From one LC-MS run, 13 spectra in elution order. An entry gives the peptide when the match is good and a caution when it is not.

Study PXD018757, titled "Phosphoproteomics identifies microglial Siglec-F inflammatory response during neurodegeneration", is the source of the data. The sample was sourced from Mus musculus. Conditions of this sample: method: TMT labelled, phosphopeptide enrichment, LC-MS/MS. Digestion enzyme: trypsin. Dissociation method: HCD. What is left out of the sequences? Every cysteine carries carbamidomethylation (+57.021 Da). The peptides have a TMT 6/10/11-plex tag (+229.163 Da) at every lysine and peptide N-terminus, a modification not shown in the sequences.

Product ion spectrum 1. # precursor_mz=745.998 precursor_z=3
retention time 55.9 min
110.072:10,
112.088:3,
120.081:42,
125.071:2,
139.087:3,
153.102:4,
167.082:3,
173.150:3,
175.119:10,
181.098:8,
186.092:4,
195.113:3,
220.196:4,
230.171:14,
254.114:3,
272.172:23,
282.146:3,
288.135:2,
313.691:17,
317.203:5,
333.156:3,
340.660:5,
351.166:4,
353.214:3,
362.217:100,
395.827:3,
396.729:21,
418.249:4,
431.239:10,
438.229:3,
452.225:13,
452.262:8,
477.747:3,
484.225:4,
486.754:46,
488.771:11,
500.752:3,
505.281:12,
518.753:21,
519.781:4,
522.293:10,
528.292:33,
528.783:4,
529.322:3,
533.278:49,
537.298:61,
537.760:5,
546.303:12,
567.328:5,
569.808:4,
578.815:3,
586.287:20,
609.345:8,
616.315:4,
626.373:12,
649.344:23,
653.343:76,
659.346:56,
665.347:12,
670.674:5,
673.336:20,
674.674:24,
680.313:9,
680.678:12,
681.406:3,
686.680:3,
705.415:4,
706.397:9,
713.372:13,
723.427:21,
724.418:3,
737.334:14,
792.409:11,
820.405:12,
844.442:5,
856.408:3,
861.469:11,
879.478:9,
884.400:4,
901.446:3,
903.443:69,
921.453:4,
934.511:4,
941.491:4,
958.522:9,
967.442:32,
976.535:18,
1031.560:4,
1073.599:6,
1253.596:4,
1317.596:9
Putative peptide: STDM(+15.99)GFT(+79.97)PPSS(+79.97)PPTRPR - 0.98
Cleavages seen: 13 of 16
Ions assigned: 175.119 = y1, 272.172 = y2, 529.322 = y4, 626.373 = y5, 313.691 = y5++, 723.427 = y6, 362.217 = y6++, 537.760 = y9++, 586.287 = y10++, 317.203 = b1, 418.249 = b2, 533.278 = b3, 680.313 = b4, 737.334 = b5, 884.400 = b6, 609.345 = y5-NH3, 705.415 = y6-H2O, 706.397 = y6-NH3, 353.214 = y6-H2O++, 396.729 = y7-H3PO4++, 879.478 = y8-H3PO4, 976.535 = y9-H3PO4, 488.771 = y9-H3PO4++, 537.298 = y10-H3PO4++, 616.315 = b4-CH4SO, 673.336 = b5-CH4SO, 820.405 = b6-CH4SO, 967.442 = b7-H3PO4, 505.281 = a3, 856.408 = a6, 195.113 = internal PP, 282.146 = internal PPS, 452.262 = internal PPTR, 112.088 = imm(R-NH3), 120.081 = imm(F), 230.171 = whole tag

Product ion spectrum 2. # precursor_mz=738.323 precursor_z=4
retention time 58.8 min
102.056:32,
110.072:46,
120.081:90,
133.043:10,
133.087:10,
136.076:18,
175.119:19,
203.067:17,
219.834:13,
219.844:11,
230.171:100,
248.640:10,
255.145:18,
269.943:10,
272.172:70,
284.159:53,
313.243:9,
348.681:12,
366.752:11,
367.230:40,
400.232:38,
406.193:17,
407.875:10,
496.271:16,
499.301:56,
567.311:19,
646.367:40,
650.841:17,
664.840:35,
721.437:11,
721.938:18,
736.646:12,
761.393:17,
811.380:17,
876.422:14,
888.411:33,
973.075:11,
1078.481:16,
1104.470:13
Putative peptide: HEAEDCKFS(+79.97)DDSDDDFVQPR - 0.95
Cleavages seen: 14 of 19
Ions assigned: 175.119 = y1, 272.172 = y2, 400.232 = y3, 499.301 = y4, 646.367 = y5, 761.393 = y6, 876.422 = y7, 1078.481 = y9, 367.230 = b1, 496.271 = b2, 248.640 = b2++, 567.311 = b3, 284.159 = b3++, 348.681 = b4++, 811.380 = b5, 406.193 = b5++, 664.840 = b7++, 255.145 = y2-NH3, 203.067 = internal DS, 102.056 = imm(E), 110.072 = imm(H), 120.081 = imm(F), 133.043 = imm(C(cam)), 230.171 = whole tag

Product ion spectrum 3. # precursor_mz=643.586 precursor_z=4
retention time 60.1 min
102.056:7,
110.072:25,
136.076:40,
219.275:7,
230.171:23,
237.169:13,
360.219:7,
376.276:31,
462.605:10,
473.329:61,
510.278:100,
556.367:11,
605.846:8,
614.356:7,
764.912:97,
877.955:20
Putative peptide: RPKEEEWDPEYT(+79.97)PK - 0.90
Cleavages seen: 5 of 13
Ions assigned: 376.276 = y1, 473.329 = y2, 237.169 = y2++, 614.356 = b6++, 764.912 = b8++, 510.278 = b8+++, 877.955 = b10++, 556.367 = y3-H3PO4, 360.219 = y4-H3PO4++, 605.846 = b6-NH3++, 102.056 = imm(E), 136.076 = imm(Y), 230.171 = whole tag

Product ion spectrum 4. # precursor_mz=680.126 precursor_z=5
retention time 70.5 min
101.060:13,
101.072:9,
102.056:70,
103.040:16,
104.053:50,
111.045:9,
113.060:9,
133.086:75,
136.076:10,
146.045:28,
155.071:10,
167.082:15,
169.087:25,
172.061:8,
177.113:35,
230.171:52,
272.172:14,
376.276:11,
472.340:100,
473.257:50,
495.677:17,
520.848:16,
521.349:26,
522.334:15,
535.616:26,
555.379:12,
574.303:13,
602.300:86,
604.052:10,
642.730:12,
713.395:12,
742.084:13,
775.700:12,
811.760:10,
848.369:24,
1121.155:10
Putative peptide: QDEMDES(+79.97)DDDLDDKPS(+79.97)PIKK - 0.90
Cleavages seen: 7 of 19
Ions assigned: 376.276 = y1, 472.340 = y4++, 522.334 = y7+++, 713.395 = y12+++, 473.257 = b2, 602.300 = b3, 848.369 = b5, 555.379 = y6-H3PO4++, 574.303 = a3, 101.072 = imm(Q), 102.056 = imm(E), 104.053 = imm(M), 230.171 = whole tag

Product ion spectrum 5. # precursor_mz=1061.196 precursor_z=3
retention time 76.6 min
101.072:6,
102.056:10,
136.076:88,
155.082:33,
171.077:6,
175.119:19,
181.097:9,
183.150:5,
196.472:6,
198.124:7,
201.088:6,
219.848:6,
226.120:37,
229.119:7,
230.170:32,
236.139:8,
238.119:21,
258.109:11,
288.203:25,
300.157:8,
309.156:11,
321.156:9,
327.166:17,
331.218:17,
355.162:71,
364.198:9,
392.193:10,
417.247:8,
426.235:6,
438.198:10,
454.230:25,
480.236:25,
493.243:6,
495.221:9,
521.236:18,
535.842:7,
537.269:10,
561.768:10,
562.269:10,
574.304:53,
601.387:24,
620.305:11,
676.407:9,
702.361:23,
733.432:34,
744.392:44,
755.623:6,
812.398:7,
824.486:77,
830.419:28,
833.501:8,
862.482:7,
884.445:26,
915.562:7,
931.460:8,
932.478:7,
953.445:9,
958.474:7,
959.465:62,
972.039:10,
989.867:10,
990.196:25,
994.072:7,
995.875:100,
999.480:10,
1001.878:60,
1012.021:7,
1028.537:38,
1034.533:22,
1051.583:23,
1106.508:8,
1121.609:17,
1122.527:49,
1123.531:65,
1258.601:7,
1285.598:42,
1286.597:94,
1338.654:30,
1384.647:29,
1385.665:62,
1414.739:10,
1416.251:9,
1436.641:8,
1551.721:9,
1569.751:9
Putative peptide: ERPKTPPSNLS(+79.97)PIEDAS(+79.97)PTEELR - 0.99
Cleavages seen: 9 of 22
Ions assigned: 175.119 = y1, 288.203 = y2, 417.247 = y3, 744.392 = y6, 1436.641 = y12, 1285.598 = y20++, 535.842 = b5++, 676.407 = b8++, 733.432 = b9++, 884.445 = y8-H3PO4, 999.480 = y9-H3PO4, 1338.654 = y12-H3PO4, 824.486 = b11-H3PO4++, 994.072 = b14-H3PO4++, 1051.583 = b15-H3PO4++, 331.218 = a1, 1028.537 = precursor-H3PO4+++, 102.056 = imm(E), 230.170 = whole tag

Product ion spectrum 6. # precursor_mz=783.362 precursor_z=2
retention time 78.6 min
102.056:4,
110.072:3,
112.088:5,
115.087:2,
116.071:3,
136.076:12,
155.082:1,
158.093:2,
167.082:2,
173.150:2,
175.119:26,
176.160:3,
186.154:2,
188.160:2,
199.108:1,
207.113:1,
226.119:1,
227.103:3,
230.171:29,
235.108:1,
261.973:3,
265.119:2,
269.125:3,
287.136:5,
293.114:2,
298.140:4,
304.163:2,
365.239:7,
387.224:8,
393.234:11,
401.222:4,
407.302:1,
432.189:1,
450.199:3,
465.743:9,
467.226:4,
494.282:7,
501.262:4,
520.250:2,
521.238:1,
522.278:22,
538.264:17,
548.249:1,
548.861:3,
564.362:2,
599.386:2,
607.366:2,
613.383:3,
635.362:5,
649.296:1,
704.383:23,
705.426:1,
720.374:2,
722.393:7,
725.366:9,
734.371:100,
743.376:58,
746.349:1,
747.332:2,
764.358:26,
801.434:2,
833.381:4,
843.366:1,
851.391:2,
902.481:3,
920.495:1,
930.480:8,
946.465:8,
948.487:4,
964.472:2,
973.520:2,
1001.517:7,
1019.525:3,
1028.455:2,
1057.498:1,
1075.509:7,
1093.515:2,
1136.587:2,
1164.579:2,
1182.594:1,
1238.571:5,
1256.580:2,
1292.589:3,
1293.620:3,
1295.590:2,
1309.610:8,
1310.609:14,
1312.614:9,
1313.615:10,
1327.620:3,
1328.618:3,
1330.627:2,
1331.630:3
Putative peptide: YEIS(+79.97)PEAYER - 0.99
Cleavages seen: 8 of 9
Ions assigned: 175.119 = y1, 304.163 = y2, 467.226 = y3, 538.264 = y4, 764.358 = y6, 393.234 = b1, 522.278 = b2, 635.362 = b3, 1028.455 = b6, 158.093 = y1-NH3, 287.136 = y2-NH3, 450.199 = y3-NH3, 520.250 = y4-H2O, 521.238 = y4-NH3, 649.296 = y5-H2O, 746.349 = y6-H2O, 747.332 = y6-NH3, 833.381 = y7-H3PO4, 946.465 = y8-H3PO4, 1075.509 = y9-H3PO4, 704.383 = b4-H3PO4, 801.434 = b5-H3PO4, 930.480 = b6-H3PO4, 1001.517 = b7-H3PO4, 1164.579 = b8-H3PO4, 1293.620 = b9-H3PO4, 365.239 = a1, 494.282 = a2, 607.366 = a3, 734.371 = precursor-H3PO4++, 199.108 = internal PE-CO, 207.113 = internal AY-CO, 227.103 = internal PE, 235.108 = internal AY, 265.119 = internal YE-CO, 293.114 = internal YE, 298.140 = internal PEA, 102.056 = imm(E), 112.088 = imm(R-NH3), 136.076 = imm(Y), 230.171 = whole tag

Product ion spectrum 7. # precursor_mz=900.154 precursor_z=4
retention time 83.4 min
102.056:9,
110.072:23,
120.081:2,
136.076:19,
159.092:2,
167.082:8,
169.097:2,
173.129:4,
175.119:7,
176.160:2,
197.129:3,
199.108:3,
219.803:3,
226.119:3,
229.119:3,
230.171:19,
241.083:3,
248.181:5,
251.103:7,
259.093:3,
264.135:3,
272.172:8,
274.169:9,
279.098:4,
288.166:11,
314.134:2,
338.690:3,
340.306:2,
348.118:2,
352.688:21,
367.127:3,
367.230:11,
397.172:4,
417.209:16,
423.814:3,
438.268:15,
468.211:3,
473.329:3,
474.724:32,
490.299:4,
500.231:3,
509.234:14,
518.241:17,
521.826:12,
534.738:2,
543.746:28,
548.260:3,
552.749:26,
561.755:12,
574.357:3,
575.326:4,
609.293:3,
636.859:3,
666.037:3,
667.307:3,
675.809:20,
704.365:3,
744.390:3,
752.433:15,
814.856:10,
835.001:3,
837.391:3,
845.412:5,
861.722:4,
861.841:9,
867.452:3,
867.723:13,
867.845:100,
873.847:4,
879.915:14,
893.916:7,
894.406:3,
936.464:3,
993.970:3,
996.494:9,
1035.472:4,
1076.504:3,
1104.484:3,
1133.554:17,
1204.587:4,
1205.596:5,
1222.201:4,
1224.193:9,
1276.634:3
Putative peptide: HAHEEDSSIDYDLS(+79.97)PTDTAAHEDYVTTRL - 0.95
Cleavages seen: 17 of 28
Ions assigned: 490.299 = y4, 752.433 = y6, 867.452 = y7, 996.494 = y8, 1133.554 = y9, 1204.587 = y10, 845.412 = y15++, 367.230 = b1, 438.268 = b2, 575.326 = b3, 288.166 = b3++, 704.365 = b4, 352.688 = b4++, 417.209 = b5++, 474.724 = b6++, 1035.472 = b7, 518.241 = b7++, 561.755 = b8++, 675.809 = b10++, 814.856 = b12++, 879.915 = y16-H3PO4++, 936.464 = y17-H3PO4++, 993.970 = y18-H3PO4++, 509.234 = b7-H2O++, 1104.484 = b8-H2O, 552.749 = b8-H2O++, 609.293 = b9-H2O++, 199.108 = internal PT, 229.119 = internal ID, 241.083 = internal EE-H2O, 251.103 = internal DY-CO, 259.093 = internal EE, 279.098 = internal DY, 314.134 = internal PTD, 102.056 = imm(E), 110.072 = imm(H), 136.076 = imm(Y), 230.171 = whole tag, 1205.596 = y10 13C

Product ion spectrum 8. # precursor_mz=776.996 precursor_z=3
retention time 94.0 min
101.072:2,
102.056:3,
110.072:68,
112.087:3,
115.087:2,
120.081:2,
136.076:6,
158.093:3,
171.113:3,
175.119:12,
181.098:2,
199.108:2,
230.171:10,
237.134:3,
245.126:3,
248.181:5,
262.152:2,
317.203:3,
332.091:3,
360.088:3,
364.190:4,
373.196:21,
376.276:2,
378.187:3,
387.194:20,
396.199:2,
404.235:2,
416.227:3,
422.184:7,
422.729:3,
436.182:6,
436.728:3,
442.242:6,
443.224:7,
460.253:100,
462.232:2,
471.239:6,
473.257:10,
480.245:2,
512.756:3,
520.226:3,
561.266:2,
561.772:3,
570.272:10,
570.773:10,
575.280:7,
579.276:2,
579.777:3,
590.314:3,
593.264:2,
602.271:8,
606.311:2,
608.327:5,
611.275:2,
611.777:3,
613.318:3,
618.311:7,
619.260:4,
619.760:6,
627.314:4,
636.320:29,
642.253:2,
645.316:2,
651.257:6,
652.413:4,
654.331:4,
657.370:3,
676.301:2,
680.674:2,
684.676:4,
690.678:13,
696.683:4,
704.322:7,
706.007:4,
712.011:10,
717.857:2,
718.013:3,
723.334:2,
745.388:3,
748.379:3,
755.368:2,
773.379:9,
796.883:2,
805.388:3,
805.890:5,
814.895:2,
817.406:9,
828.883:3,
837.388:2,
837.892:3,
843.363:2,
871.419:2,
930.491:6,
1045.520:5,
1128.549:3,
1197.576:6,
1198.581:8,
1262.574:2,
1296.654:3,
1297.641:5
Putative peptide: SSS(+79.97)YHVS(+79.97)M(+15.99)DLLEDPTSR - 0.95
Cleavages seen: 11 of 16
Ions assigned: 175.119 = y1, 262.152 = y2, 460.253 = y4, 575.280 = y5, 704.322 = y6, 817.406 = y7, 930.491 = y8, 1045.520 = y9, 317.203 = b1, 404.235 = b2, 436.182 = b5++, 158.093 = y1-NH3, 245.126 = y2-NH3, 442.242 = y4-H2O, 443.224 = y4-NH3, 1128.549 = y10-CH4SO, 473.257 = b3-H3PO4, 636.320 = b4-H3PO4, 773.379 = b5-H3PO4, 387.194 = b5-H3PO4++, 436.728 = b6-H3PO4++, 520.226 = b7-H3PO4++, 651.257 = b9-H3PO4++, 171.113 = internal PT-CO, 181.098 = internal PT-H2O, 199.108 = internal PT, 237.134 = internal HV, 102.056 = imm(E), 110.072 = imm(H), 112.087 = imm(R-NH3), 136.076 = imm(Y), 230.171 = whole tag

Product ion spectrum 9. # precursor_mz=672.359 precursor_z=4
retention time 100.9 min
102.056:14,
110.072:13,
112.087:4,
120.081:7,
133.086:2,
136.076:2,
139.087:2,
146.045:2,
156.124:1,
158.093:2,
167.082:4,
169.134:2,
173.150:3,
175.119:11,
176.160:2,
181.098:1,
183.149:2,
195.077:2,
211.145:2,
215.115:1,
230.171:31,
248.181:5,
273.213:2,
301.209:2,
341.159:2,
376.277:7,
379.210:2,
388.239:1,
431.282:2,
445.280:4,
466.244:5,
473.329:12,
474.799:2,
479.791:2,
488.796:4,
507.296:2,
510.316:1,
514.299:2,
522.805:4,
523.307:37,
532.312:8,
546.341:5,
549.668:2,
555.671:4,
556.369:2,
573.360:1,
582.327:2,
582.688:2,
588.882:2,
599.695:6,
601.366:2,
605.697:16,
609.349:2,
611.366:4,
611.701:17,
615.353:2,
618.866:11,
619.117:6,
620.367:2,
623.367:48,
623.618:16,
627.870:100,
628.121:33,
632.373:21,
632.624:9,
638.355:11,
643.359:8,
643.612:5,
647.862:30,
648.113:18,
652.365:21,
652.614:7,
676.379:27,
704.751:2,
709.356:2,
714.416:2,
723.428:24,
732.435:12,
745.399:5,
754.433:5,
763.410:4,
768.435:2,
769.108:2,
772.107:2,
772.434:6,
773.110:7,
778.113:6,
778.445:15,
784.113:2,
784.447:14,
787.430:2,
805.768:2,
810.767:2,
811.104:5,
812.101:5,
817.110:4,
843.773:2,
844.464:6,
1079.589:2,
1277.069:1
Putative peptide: ASSGKSS(+79.97)PFKVS(+79.97)PLSFGR - 0.90 / ASSGKS(+79.97)SPFKVS(+79.97)PLSFGR - 0.10
The doubt is over which residue is modified.
Cleavages seen: 10 of 17
Ions assigned, taking the likeliest candidate: 175.119 = y1, 379.210 = y3, 466.244 = y4, 676.379 = y6, 301.209 = b1, 388.239 = b2, 445.280 = b5++, 488.796 = b6++, 582.327 = b10+++, 615.353 = b11+++, 158.093 = y1-NH3, 215.115 = y2-NH3, 745.399 = y7-H3PO4, 844.464 = y8-H3PO4, 601.366 = y9-H3PO4++, 723.428 = y11-H3PO4++, 763.410 = y11-H2O++, 479.791 = b6-H2O++, 523.307 = b7-H3PO4++, 273.213 = a1, 647.862 = precursor-H3PO4++++, 709.356 = internal KSS(+79.97)P, 112.087 = imm(R-NH3), 120.081 = imm(F), 230.171 = whole tag, 648.113 = precursor-H3PO4++++ 13C

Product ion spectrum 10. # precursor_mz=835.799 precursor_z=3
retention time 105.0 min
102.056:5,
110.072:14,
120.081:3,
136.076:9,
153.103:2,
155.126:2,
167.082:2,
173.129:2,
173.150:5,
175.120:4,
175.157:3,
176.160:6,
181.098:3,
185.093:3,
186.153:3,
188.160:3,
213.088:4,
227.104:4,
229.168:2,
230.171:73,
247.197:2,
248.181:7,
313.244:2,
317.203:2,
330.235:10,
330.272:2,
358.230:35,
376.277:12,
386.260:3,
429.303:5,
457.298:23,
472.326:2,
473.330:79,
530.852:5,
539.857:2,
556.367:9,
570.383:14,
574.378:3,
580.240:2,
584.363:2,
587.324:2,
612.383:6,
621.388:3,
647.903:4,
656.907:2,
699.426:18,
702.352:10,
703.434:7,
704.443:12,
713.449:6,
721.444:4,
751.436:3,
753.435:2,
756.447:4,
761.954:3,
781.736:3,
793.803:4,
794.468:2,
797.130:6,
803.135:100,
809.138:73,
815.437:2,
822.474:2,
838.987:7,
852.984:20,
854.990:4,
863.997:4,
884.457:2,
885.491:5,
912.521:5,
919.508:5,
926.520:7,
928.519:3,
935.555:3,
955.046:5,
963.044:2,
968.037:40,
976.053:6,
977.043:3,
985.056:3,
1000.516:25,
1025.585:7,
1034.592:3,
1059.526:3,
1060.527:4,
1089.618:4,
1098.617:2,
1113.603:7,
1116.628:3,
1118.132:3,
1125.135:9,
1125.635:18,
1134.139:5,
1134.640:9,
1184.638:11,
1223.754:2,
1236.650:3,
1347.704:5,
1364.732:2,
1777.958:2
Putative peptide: QVLEGEDIAYKFT(+79.97)PK - 0.99
Cleavages seen: 14 of 14
Ions assigned: 376.277 = y1, 473.330 = y2, 753.435 = y8++, 358.230 = b1, 457.298 = b2, 570.383 = b3, 699.426 = b4, 756.447 = b5, 885.491 = b6, 1000.516 = b7, 1113.603 = b8, 1184.638 = b9, 1347.704 = b10, 852.984 = b11++, 926.520 = b12++, 556.367 = y3-H3PO4, 703.434 = y4-H3PO4, 530.852 = y5-H3PO4++, 1223.754 = y6-H3PO4, 612.383 = y6-H3PO4++, 647.903 = y7-H3PO4++, 704.443 = y8-H3PO4++, 761.954 = y9-H3PO4++, 854.990 = y11-H3PO4++, 919.508 = y12-H3PO4++, 976.053 = y13-H3PO4++, 1025.585 = y14-H3PO4++, 968.037 = b13-H3PO4++, 330.235 = a1, 429.303 = a2, 803.135 = precursor-H3PO4+++, 102.056 = imm(E), 120.081 = imm(F), 136.076 = imm(Y), 230.171 = whole tag

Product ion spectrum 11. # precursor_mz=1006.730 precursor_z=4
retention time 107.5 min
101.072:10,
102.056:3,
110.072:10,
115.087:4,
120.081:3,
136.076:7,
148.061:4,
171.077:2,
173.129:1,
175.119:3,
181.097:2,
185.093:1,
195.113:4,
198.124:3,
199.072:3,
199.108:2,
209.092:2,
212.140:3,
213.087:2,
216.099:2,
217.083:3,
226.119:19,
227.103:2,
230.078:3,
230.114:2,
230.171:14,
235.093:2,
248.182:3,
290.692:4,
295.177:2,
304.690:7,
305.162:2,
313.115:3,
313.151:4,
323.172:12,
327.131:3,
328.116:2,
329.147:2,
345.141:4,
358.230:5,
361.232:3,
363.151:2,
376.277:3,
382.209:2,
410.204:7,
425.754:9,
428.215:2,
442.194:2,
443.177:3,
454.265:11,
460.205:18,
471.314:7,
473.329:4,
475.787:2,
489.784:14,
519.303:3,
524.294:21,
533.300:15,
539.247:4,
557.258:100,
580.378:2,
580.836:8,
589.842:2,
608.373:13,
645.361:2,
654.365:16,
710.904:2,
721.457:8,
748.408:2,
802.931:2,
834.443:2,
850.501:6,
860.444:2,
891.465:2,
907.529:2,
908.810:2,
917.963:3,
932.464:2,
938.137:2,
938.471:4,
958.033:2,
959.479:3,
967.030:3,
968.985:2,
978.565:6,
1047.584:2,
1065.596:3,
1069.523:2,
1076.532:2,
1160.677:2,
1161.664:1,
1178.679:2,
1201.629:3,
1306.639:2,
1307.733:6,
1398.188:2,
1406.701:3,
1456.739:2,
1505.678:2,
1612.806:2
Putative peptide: QLHIEGASLELS(+79.97)DDDTESKTSDVNDTQPPQSE - 0.95
Cleavages seen: 17 of 31
Ions assigned: 148.061 = y1, 235.093 = y2, 363.151 = y3, 460.205 = y4, 557.258 = y5, 358.230 = b1, 471.314 = b2, 608.373 = b3, 304.690 = b3++, 721.457 = b4, 361.232 = b4++, 850.501 = b5, 425.754 = b5++, 907.529 = b6, 454.265 = b6++, 978.565 = b7, 489.784 = b7++, 1065.596 = b8, 533.300 = b8++, 1178.679 = b9, 589.842 = b9++, 654.365 = b10++, 710.904 = b11++, 1398.188 = b21++, 217.083 = y2-H2O, 345.141 = y3-H2O, 442.194 = y4-H2O, 443.177 = y4-NH3, 539.247 = y5-H2O, 1047.584 = b8-H2O, 524.294 = b8-H2O++, 580.836 = b9-H2O++, 645.361 = b10-H2O++, 802.931 = b13-H3PO4++, 860.444 = b14-H3PO4++, 917.963 = b15-H3PO4++, 1406.701 = b22-H3PO4++, 580.378 = a3, 195.113 = internal PP, 198.124 = internal QP-CO, 216.099 = internal QS, 226.119 = internal QP, 230.078 = internal ND, 230.114 = internal TQ, 313.151 = internal PQS, 323.172 = internal QPP, 329.147 = internal DVN, 410.204 = internal PPQS, 101.072 = imm(Q), 102.056 = imm(E), 110.072 = imm(H), 230.171 = whole tag

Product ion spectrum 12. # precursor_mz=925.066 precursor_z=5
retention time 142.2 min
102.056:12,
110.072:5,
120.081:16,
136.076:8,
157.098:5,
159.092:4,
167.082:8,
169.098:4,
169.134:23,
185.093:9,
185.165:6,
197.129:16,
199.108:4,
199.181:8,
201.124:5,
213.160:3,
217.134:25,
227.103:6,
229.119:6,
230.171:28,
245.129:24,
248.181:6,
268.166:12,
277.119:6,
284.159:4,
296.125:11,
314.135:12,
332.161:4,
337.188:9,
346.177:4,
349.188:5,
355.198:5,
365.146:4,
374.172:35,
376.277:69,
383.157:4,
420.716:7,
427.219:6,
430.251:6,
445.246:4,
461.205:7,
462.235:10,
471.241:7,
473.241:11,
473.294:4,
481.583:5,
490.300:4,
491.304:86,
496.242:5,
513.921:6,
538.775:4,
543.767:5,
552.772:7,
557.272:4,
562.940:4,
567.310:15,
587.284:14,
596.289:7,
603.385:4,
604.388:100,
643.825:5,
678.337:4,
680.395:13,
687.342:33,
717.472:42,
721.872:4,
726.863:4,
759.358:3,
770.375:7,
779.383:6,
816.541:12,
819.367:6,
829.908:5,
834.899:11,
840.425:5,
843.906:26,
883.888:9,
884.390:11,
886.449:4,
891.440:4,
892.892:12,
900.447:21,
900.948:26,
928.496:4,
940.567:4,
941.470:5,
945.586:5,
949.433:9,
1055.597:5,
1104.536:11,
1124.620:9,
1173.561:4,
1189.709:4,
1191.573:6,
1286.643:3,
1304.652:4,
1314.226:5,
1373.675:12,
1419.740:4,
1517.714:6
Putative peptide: AEHICTYSLS(+79.97)PSELPVASVEKDS(+79.97)PESPFEVIIDK - 0.50 / AEHICTYSLS(+79.97)PSELPVASVEKDSPES(+79.97)PFEVIIDK - 0.35 / AEHICTYSLS(+79.97)PSELPVAS(+79.97)VEKDSPESPFEVIIDK - 0.10
The doubt is over which residue is modified.
Ions assigned, taking the likeliest candidate: 376.277 = y1, 491.304 = y2, 604.388 = y3, 717.472 = y4, 816.541 = y5, 945.586 = y6, 473.294 = y6++, 1189.709 = y8, 430.251 = b2, 567.310 = b3, 284.159 = b3++, 680.395 = b4, 840.425 = b5, 420.716 = b5++, 941.470 = b6, 471.241 = b6++, 1104.536 = b7, 552.772 = b7++, 1191.573 = b8, 596.289 = b8++, 1304.652 = b9, 892.892 = b13++, 949.433 = b14++, 462.235 = b6-H2O++, 543.767 = b7-H2O++, 1173.561 = b8-H2O, 587.284 = b8-H2O++, 1286.643 = b9-H2O, 643.825 = b9-H2O++, 1373.675 = b10-H3PO4, 687.342 = b10-H3PO4++, 779.383 = b12-H3PO4++, 819.367 = b12-H2O++, 843.906 = b13-H3PO4++, 883.888 = b13-H2O++, 900.447 = b14-H3PO4++, 157.098 = internal PS-CO, 167.082 = internal PS-H2O, 169.134 = internal PV-CO, 185.093 = internal PS, 185.165 = internal VI-CO, 197.129 = internal PV, 199.108 = internal PE-CO, 201.124 = internal SL, 213.160 = internal VI, 217.134 = internal PF-CO, 227.103 = internal PE, 229.119 = internal VE, 245.129 = internal PF, 268.166 = internal PVA, 277.119 = internal FE, 296.125 = internal PSE-H2O, 314.135 = internal PSE, 332.161 = internal SPF, 355.198 = internal PVAS, 374.172 = internal PFE, 427.219 = internal PSEL, 461.205 = internal ESPF, 473.241 = internal PFEV, 102.056 = imm(E), 110.072 = imm(H), 120.081 = imm(F), 136.076 = imm(Y), 230.171 = whole tag, 884.390 = b13-H2O++ 13C, 900.948 = b14-H3PO4++ 13C

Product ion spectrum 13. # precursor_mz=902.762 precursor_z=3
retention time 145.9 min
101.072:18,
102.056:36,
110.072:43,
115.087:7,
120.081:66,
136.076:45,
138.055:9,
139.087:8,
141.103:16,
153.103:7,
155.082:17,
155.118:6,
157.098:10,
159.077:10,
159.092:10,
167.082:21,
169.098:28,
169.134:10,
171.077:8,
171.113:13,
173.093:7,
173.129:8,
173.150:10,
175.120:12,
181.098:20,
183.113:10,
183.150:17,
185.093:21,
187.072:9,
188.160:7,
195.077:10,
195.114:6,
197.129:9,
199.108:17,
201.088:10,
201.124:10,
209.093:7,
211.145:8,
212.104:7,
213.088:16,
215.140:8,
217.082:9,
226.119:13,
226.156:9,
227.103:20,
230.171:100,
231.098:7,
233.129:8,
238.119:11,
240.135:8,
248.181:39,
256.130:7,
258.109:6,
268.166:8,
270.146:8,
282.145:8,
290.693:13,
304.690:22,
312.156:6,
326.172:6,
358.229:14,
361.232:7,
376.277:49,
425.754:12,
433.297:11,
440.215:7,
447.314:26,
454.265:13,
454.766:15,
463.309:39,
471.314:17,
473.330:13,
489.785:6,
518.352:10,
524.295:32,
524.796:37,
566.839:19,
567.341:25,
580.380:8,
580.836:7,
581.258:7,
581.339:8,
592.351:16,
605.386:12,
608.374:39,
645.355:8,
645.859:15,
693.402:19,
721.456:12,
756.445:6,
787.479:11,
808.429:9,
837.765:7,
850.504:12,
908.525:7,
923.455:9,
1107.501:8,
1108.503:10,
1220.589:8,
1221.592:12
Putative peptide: QHLLY(+79.97)QQEEERQAQFM(+15.99)M(+15.99)R - 0.85
Cleavages seen: 4 of 17
Ions assigned: 175.120 = y1, 358.229 = b1, 608.374 = b3, 304.690 = b3++, 721.456 = b4, 361.232 = b4++, 580.380 = a3, 101.072 = imm(Q), 102.056 = imm(E), 110.072 = imm(H), 120.081 = imm(F), 136.076 = imm(Y), 230.171 = whole tag